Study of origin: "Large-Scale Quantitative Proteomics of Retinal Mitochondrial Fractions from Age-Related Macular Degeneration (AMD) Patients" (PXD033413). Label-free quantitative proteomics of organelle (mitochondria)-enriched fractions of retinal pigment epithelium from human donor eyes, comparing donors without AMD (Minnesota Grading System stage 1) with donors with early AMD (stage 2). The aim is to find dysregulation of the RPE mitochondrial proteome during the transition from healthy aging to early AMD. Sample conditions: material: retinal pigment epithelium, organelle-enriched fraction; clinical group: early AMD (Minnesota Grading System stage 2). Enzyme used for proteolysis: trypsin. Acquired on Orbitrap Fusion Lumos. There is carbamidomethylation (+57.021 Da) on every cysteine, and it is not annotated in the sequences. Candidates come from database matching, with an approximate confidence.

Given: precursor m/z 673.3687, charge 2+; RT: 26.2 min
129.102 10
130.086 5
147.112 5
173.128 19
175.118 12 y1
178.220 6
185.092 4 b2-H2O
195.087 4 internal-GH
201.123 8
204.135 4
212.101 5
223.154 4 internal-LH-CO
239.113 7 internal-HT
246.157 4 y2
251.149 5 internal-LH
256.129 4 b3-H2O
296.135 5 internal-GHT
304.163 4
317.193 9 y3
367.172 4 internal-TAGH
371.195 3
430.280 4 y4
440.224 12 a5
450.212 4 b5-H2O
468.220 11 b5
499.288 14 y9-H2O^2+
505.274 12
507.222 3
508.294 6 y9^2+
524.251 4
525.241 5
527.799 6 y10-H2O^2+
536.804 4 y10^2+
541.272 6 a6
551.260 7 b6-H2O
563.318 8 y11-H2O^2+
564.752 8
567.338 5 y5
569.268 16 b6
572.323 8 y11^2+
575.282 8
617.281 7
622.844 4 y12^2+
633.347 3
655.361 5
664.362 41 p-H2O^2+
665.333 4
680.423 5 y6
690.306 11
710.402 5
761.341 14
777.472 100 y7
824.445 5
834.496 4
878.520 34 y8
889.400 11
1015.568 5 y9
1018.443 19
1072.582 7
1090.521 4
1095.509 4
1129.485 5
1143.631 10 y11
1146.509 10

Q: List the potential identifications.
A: {"TTAGHTPLHIAAR": 0.99}

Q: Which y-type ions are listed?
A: y1, y2, y3, y4, y5, y6, y7, y8, y9, y10, y11 and y12.

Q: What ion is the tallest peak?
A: m/z 777.472 is due to y7, that is, the last 7 residues (PLHIAAR), charge 1+.

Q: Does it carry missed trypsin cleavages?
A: Zero missed sites.